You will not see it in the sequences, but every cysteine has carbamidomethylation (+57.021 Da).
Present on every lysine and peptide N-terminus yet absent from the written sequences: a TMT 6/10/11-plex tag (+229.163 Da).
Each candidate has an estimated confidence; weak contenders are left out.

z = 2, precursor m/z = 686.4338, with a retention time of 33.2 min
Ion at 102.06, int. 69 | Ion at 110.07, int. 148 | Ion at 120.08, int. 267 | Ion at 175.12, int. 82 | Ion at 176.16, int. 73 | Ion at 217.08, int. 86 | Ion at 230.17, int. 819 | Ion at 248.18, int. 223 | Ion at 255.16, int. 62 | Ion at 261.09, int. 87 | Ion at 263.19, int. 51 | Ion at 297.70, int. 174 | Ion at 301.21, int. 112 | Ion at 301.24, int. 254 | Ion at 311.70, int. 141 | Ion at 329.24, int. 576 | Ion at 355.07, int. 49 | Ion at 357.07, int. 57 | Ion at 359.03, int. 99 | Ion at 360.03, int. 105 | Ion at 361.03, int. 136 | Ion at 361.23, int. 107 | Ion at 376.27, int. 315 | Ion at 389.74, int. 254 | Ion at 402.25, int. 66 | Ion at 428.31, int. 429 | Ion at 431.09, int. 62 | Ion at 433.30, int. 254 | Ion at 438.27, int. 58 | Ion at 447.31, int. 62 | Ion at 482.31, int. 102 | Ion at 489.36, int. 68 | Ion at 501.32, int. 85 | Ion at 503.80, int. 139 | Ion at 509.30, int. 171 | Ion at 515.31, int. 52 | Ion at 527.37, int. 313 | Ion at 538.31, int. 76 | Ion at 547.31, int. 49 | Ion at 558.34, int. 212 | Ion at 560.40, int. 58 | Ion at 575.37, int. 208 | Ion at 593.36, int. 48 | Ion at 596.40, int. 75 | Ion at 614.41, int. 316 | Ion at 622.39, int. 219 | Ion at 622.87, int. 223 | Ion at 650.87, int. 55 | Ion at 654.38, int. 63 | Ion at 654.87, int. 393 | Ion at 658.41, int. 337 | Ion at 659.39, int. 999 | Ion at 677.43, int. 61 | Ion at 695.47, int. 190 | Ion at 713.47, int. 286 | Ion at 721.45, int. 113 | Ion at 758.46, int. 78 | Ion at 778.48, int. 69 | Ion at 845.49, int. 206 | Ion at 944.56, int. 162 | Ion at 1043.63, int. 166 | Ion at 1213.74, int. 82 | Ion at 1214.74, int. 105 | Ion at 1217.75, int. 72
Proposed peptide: VVVSVPEGK
Confidence: very high
Mods: only the fixed ones; Chemical formula: C57[13C]8H112N12[15N]2O17; Monoisotopic mass: 1370.8539 Da; Mass error: -0.6 ppm; Intensity explained: 50%; Bonds covered: 7 of 8; Source protein: Cobalt-precorrin-5B C(1)-methyltransferase (cbiD, A0A6P1ZG41); Protein's organism: Oceanidesulfovibrio marinus; Precursor neutral mass: 1370.853 Da; Residues whose order the peaks leave open: P6-E7
Annotation:
Ion at 102.06, int. 69 <imm(E)> | Ion at 110.07, int. 148 <?> | Ion at 120.08, int. 267 <?> | Ion at 175.12, int. 82 <?> | Ion at 176.16, int. 73 <?> | Ion at 217.08, int. 86 <?> | Ion at 230.17, int. 819 <tag ion> | Ion at 248.18, int. 223 <?> | Ion at 255.16, int. 62 <?> | Ion at 261.09, int. 87 <?> | Ion at 263.19, int. 51 <?> | Ion at 297.70, int. 174 <?> | Ion at 301.21, int. 112 <?> | Ion at 301.24, int. 254 <a1> | Ion at 311.70, int. 141 <?> | Ion at 329.24, int. 576 <b1> | Ion at 355.07, int. 49 <?> | Ion at 357.07, int. 57 <?> | Ion at 359.03, int. 99 <?> | Ion at 360.03, int. 105 <?> | Ion at 361.03, int. 136 <?> | Ion at 361.23, int. 107 <?> | Ion at 376.27, int. 315 <y1> | Ion at 389.74, int. 254 <?> | Ion at 402.25, int. 66 <?> | Ion at 428.31, int. 429 <b2> | Ion at 431.09, int. 62 <?> | Ion at 433.30, int. 254 <y2> | Ion at 438.27, int. 58 <?> | Ion at 447.31, int. 62 <?> | Ion at 482.31, int. 102 <?> | Ion at 489.36, int. 68 <?> | Ion at 501.32, int. 85 <?> | Ion at 503.80, int. 139 <?> | Ion at 509.30, int. 171 <?> | Ion at 515.31, int. 52 <?> | Ion at 527.37, int. 313 <b3> | Ion at 538.31, int. 76 <?> | Ion at 547.31, int. 49 <?> | Ion at 558.34, int. 212 <?> | Ion at 560.40, int. 58 <?> | Ion at 575.37, int. 208 <?> | Ion at 593.36, int. 48 <?> | Ion at 596.40, int. 75 <b4-H2O> | Ion at 614.41, int. 316 <b4> | Ion at 622.39, int. 219 <?> | Ion at 622.87, int. 223 <?> | Ion at 650.87, int. 55 <?> | Ion at 654.38, int. 63 <?> | Ion at 654.87, int. 393 <?> | Ion at 658.41, int. 337 <?> | Ion at 659.39, int. 999 <y4> | Ion at 677.43, int. 61 <p-H2O++> | Ion at 695.47, int. 190 <b5-H2O> | Ion at 713.47, int. 286 <b5> | Ion at 721.45, int. 113 <?> | Ion at 758.46, int. 78 <y5> | Ion at 778.48, int. 69 <?> | Ion at 845.49, int. 206 <y6> | Ion at 944.56, int. 162 <y7> | Ion at 1043.63, int. 166 <y8> | Ion at 1213.74, int. 82 <?> | Ion at 1214.74, int. 105 <?> | Ion at 1217.75, int. 72 <?>

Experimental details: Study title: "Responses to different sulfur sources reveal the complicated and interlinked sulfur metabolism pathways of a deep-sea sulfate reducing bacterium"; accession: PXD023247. Source species: Oceanidesulfovibrio marinus. Conditions of this sample: run type: fraction series; strain: CS1; material: cells. Enzyme: trypsin. Tandem mass spectra were obtained on Q Exactive Plus by means of HCD fragmentation.